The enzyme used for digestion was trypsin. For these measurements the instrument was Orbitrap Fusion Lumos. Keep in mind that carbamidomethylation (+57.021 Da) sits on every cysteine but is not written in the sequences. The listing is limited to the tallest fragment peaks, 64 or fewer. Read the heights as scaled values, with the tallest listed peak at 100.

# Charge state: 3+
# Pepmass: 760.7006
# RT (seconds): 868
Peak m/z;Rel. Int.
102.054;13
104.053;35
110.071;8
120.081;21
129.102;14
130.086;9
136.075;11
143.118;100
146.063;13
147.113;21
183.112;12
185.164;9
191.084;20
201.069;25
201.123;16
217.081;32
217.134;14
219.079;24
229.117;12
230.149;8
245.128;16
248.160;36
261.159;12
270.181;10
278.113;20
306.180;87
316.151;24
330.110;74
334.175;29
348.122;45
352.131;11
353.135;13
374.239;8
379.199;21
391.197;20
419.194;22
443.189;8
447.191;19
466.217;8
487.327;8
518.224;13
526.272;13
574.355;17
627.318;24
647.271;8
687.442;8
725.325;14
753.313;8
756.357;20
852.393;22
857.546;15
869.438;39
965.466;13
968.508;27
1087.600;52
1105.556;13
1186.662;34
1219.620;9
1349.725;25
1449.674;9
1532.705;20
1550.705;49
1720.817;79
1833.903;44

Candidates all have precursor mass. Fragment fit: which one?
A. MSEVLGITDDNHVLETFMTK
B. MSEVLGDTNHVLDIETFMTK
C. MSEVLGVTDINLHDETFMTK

A, peptide MSEVLGITDDNHVLETFMTK.

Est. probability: 0.99
Peak annotations:
102.05 → immonium E
104.05 → immonium M
110.07 → immonium H
120.08 → immonium F
129.10 → y1-H2O
130.09 → y1-NH3
147.11 → y1
191.08 → a2
201.07 → b2-H2O
201.12 → internal EV-CO
217.08 → internal SE
219.08 → b2
229.12 → internal EV
230.15 → y2-H2O
248.16 → y2
270.18 → internal VLG
316.15 → internal SEV
330.11 → b3-H2O
348.12 → b3
379.20 → y3
419.19 → a4
447.19 → b4
526.27 → y4
627.32 → y5
725.33 → y12(2+)
756.36 → y6
852.39 → y15-NH3(2+)
869.44 → y7
968.51 → y8
1105.56 → y9
1219.62 → y10
1449.67 → y12
1532.71 → y13-H2O
1550.71 → y13
1720.82 → y15
1833.90 → y16